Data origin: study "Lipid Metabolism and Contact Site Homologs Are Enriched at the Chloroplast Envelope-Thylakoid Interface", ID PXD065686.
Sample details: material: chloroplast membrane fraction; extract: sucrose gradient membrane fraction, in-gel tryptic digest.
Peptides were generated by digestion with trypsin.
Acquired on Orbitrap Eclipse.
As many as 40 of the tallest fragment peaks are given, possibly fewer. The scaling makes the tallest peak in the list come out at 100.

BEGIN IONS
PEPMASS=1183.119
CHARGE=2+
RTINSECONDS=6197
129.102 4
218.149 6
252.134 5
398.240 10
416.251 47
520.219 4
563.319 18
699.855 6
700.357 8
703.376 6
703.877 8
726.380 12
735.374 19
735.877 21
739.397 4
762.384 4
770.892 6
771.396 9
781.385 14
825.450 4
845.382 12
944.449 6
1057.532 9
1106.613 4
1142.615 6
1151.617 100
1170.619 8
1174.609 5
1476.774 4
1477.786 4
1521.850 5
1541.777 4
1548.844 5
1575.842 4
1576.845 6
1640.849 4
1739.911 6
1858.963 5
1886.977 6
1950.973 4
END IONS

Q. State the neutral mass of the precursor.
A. Mass (neutral) 2364.223 Da, computed as (m/z − 1.00728) × 2.

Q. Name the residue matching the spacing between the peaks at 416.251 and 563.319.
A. For a gap of 147.068, the match is phenylalanine (F), with residue mass 147.068.

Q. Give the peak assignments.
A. 129.10: y(1)-H2O, 218.15: y(2), 398.24: y(4)-H2O, 416.25: y(4), 520.22: b(4), 563.32: y(5), 699.86: b(12)(2+), 700.36: b(12)(2+) iso1, 726.38: y(6), 735.37: b(13)(2+), 735.88: b(13)(2+) iso1, 762.38: b(14)-NH3(2+), 770.89: b(14)(2+), 771.40: b(14)(2+) iso1, 781.39: b(7)-CH4SO, 825.45: y(7), 845.38: b(7), 944.45: b(8), 1057.53: b(9), 1106.61: b(10)-CH4SO, 1170.62: b(10), 1174.61: precursor-NH3(2+), 1476.77: b(14)-CH4SO, 1477.79: b(14)-CH4SO iso1, 1575.84: b(15)-CH4SO, 1576.85: b(15)-CH4SO iso1

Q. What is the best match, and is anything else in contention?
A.
1. RSEM[+15.9949]PLDVLINNAAVYFPTAK - 0.99

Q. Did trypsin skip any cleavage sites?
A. 1: after R1.

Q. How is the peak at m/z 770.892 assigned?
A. m/z 770.892 = b(14)(2+); the first 14 residues (RSEMPLDVLINNAA), charge 2+.

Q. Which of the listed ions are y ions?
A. y2, y4, y5, y6 and y7.